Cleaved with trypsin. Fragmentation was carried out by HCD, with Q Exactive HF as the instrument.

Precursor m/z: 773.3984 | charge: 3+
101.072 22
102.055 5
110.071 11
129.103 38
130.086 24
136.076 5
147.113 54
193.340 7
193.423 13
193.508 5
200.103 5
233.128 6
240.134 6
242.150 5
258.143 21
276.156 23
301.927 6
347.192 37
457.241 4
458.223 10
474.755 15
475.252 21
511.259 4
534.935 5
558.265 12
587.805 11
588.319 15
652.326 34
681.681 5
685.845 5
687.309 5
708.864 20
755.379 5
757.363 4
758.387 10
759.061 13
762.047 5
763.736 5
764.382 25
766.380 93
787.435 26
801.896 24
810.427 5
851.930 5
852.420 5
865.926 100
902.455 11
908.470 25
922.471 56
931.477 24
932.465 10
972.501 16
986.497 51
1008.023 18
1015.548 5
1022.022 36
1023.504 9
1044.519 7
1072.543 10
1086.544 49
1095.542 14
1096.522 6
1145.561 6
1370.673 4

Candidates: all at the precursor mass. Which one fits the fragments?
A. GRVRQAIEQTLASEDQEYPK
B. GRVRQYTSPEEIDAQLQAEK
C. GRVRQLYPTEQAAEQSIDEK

B.

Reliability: 99%
Fragment assignments:
Q immonium: 101.072
E immonium: 102.055
y1-H2O: 129.103
y1-NH3: 130.086
Y immonium: 136.076
y1: 147.113
internal-AQ: 200.103
internal-QL: 242.150
y2-H2O: 258.143
y2: 276.156
y3: 347.192
y4-H2O: 457.241
y4-NH3: 458.223
b8 2+: 474.755
y4: 475.252
b10 2+: 587.805
b11 2+: 652.326
y12 2+: 685.845
b12 2+: 708.864
b13-H2O 2+: 757.363
b13 2+: 766.380
y7: 787.435
b14 2+: 801.896
y15-H2O 2+: 852.420
b15 2+: 865.926
y8: 902.455
b16 2+: 922.471
b8-NH3: 931.477
b17 2+: 986.497
y9: 1015.548
b18 2+: 1022.022
y18-NH3 2+: 1044.519
b19 2+: 1086.544
y12: 1370.673